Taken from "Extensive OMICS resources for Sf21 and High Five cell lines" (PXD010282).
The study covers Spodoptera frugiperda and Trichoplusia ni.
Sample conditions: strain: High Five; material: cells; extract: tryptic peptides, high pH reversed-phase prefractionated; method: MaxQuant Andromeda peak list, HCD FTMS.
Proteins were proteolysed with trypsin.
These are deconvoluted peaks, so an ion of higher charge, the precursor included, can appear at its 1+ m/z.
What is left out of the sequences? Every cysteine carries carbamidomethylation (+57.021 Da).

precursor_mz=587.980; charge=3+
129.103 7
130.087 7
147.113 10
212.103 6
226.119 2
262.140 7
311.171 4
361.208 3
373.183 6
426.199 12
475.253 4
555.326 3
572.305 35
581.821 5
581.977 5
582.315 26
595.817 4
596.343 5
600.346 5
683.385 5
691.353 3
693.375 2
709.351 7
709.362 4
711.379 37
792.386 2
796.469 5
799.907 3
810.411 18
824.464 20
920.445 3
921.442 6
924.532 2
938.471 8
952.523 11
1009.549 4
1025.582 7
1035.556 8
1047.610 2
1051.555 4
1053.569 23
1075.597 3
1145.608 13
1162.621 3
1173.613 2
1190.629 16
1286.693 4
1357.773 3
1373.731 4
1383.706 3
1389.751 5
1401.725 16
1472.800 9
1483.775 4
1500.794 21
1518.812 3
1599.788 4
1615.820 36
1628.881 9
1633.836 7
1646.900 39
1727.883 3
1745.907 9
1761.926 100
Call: DTRPLQLQTHPNVDK [confident, 99%]
Mods: none; Theoretical neutral mass: 1760.9169 Da; Protein: Coatomer subunit delta (LOC113505136, A0A7E5WRU4); Position in protein: 315-329; Organism: Trichoplusia ni
Peak labels:
129.103 7 y1-H2O
130.087 7 y1-NH3
147.113 10 y1
212.103 6 int. PN
226.119 2 unknown
262.140 7 y2
311.171 4 int. PNV
361.208 3 y3
373.183 6 b3
426.199 12 int. PNVD
475.253 4 y4
555.326 3 unknown
572.305 35 y5
581.821 5 unknown
581.977 5 prec-H2O+++
582.315 26 unknown
595.817 4 b10++
596.343 5 unknown
600.346 5 unknown
683.385 5 a6
691.353 3 y6-H2O
693.375 2 b6-H2O
709.351 7 unknown
709.362 4 y6
711.379 37 b6
792.386 2 unknown
796.469 5 a7
799.907 3 b14-NH3++
810.411 18 y7
824.464 20 b7
920.445 3 unknown
921.442 6 y8-NH3
924.532 2 a8
938.471 8 y8
952.523 11 b8
1009.549 4 unknown
1025.582 7 a9
1035.556 8 b9-H2O
1047.610 2 unknown
1051.555 4 y9
1053.569 23 b9
1075.597 3 unknown
1145.608 13 unknown
1162.621 3 unknown
1173.613 2 b10-NH3
1190.629 16 b10
1286.693 4 unknown
1357.773 3 unknown
1373.731 4 a12
1383.706 3 b12-H2O
1389.751 5 y12
1401.725 16 b12
1472.800 9 a13
1483.775 4 b13-NH3
1500.794 21 b13
1518.812 3 unknown
1599.788 4 unknown
1615.820 36 b14
1628.881 9 y14-H2O
1633.836 7 unknown
1646.900 39 y14
1727.883 3 unknown
1745.907 9 unknown
1761.926 100 prec